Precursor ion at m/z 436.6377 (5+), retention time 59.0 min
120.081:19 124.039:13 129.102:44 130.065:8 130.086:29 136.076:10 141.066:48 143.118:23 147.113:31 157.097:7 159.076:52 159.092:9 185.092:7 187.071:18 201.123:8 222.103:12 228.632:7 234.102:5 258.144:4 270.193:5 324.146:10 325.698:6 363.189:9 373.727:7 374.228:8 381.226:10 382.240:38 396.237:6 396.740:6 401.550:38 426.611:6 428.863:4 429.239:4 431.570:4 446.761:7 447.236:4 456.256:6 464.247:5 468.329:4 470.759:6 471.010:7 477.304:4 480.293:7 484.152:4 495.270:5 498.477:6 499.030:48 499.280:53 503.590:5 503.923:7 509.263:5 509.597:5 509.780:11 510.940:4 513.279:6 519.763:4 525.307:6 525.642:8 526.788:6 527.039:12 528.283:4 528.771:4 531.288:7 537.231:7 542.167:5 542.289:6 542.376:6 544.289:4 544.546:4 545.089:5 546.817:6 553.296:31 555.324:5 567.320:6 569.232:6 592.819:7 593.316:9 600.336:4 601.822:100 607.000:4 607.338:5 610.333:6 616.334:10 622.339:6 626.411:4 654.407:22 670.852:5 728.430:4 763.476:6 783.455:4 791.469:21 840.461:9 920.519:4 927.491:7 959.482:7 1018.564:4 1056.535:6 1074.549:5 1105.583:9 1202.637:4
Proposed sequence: GEIRVVWHPSGTERVISEK, 99%
Modifications: none | Error: -1.1 ppm | From protein: (E3-independent) E2 ubiquitin-conjugating enzyme (LOC113508721, A0A7E5X590) | Protein positions: 56-74 | Species: Trichoplusia ni | Observed mass: 2178.152 Da | Stretches of unproven order: G1-E2, I3-R4, G11-I16, S17-E18
Marked peaks: 147.11 y1, 363.19 y3, 509.78 y9++, 1105.58 y10, 553.30 y10++, 1202.64 y11, 601.82 y11++, 401.55 y11+++, 447.24 y12+++, 509.26 y13+++, 542.29 y14+++, 187.07 b2, 456.26 b4, 228.63 b4++, 555.32 b5, 129.10 y1-H2O, 130.09 y1-NH3, 258.14 y2-H2O, 544.29 y10-H2O++, 592.82 y11-H2O++, 159.08 a2, 468.33 int IRVV, 159.09 W immonium, 509.60 y13+++ 13C, 593.32 y11-H2O++ 13C

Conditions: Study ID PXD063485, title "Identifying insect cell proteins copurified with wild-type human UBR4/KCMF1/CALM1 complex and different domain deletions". The sample is from Trichoplusia ni. Sample details: strain: High Five cells; material: purified recombinant human UBR4/KCMF1/CALM1 complex with copurified insect proteins; extract: HisTrap affinity and size-exclusion purification. Proteins were digested with trypsin. The fragmentation method was HCD, and the measurements were made on Orbitrap Exploris 480.